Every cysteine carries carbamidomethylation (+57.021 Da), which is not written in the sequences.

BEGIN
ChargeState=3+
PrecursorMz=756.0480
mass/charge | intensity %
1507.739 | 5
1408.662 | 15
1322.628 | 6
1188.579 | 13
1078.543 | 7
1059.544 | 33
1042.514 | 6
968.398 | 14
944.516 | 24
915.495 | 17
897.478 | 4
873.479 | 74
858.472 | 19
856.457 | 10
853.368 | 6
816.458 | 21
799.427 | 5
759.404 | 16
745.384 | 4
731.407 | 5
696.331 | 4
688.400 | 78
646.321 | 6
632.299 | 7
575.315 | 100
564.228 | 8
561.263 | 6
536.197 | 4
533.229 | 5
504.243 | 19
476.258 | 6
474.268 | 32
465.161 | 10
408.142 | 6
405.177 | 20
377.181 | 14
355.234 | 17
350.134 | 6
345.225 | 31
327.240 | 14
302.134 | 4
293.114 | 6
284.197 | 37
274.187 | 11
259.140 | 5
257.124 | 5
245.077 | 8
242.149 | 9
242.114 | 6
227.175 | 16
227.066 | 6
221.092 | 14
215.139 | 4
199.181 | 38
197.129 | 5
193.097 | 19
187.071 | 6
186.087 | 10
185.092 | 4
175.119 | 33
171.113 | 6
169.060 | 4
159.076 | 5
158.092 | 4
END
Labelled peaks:
m/z 158.092: y1-NH3
m/z 159.076: int DA-CO
m/z 171.113: int IG
m/z 175.119: y1
m/z 185.092: int PS
m/z 186.087: int GQ
m/z 187.071: int DA
m/z 193.097: int GY-CO
m/z 197.129: int LT-H2O
m/z 199.181: a2
m/z 215.139: int LT
m/z 221.092: int GY
m/z 227.066: int ED-H2O
m/z 227.175: b2
m/z 242.114: int PSG
m/z 242.149: int QL
m/z 245.077: int ED
m/z 257.124: int AGQ
m/z 274.187: y2
m/z 284.197: b3
m/z 293.114: int YE
m/z 302.134: int TEA
m/z 327.240: a4
m/z 345.225: y3
m/z 350.134: int GYE
m/z 355.234: b4
m/z 377.181: int GYVG
m/z 405.177: int PSGY
m/z 408.142: int YED
m/z 465.161: int GYED
m/z 474.268: y4
m/z 504.243: int PSGYV
m/z 561.263: int PSGYVG
m/z 575.315: y5
m/z 688.400: y6
m/z 696.331: y13-NH3(2+)
m/z 731.407: a8
m/z 759.404: b8
m/z 799.427: y7-NH3
m/z 816.458: y7
m/z 856.457: y8-NH3
m/z 858.472: b9
m/z 873.479: y8
m/z 897.478: b10-H2O
m/z 915.495: b10
m/z 944.516: y9
m/z 1042.514: y10-NH3
m/z 1059.544: y10
m/z 1188.579: y11
m/z 1322.628: b13
m/z 1408.662: y13
m/z 1507.739: y14
Shortlist:
* LIGAPSGYVGYEDAGQLTEAVR, almost certain, 99%
Modifications: none
Elemental formula: C100H156N26O34
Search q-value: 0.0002

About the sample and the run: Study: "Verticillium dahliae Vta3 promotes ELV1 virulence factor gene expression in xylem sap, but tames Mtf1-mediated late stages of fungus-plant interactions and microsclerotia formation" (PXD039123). Sampled organism(s): Verticillium dahliae JR2. The sample: strain: JR2; material: mycelium; medium: potato dextrose medium; time: 5 days growth; extract: GFP-Trap pull-down eluate. The peptides come from proteins digested with trypsin. Spectra were acquired on Q Exactive HF. Fragments with a clear isotope pattern were recalculated as singly charged ions.